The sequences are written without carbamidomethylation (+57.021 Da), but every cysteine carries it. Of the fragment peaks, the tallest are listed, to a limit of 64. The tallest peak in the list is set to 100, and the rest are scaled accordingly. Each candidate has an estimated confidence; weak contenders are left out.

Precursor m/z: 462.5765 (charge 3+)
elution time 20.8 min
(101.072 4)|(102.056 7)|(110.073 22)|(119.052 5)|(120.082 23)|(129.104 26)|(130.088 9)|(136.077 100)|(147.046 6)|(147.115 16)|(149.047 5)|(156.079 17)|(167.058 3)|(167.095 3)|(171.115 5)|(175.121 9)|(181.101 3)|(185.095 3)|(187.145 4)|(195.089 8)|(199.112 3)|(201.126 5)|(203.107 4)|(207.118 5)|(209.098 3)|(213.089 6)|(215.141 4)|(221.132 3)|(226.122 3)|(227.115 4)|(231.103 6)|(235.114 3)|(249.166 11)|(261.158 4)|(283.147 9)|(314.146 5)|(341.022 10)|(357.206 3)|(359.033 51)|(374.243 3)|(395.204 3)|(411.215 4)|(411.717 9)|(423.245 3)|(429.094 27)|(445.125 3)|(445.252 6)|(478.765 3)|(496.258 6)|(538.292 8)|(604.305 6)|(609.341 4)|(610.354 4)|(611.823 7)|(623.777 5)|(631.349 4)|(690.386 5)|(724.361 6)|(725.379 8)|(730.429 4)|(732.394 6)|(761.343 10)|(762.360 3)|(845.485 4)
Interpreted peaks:
147.115 → y1 +K
374.243 → y3 +QV
604.305 → y5 +DD
732.394 → y6 +K
845.485 → y7 +L
423.245 → y7^2
538.292 → y9^2 +TE
611.823 → y10^2 +F
129.104 → y1-H2O
130.088 → y1-NH3
478.765 → y8-H2O^2
283.147 → a2
101.072 → imm(Q)
102.056 → imm(E)
120.082 → imm(F)
136.077 → imm(Y)
Best hit: YFTELKDDQVK
Estimated probability: 95%
Could also be: none in contention
Modifications: none | Theoretical neutral mass: 1384.6874 Da | Share of listed intensity explained: 41% | Bond coverage: 7 of 10 | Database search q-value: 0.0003 | Protein match: Hexokinase-1 (HK1, P19367) | Protein's organism: Homo sapiens | Neutral mass: 1384.708 Da

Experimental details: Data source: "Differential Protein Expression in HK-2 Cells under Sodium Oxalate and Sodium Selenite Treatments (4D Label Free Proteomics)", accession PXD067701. Species: Homo sapiens. Proteolysis was carried out with trypsin. MS instrument: Q Exactive | fragmentation: HCD.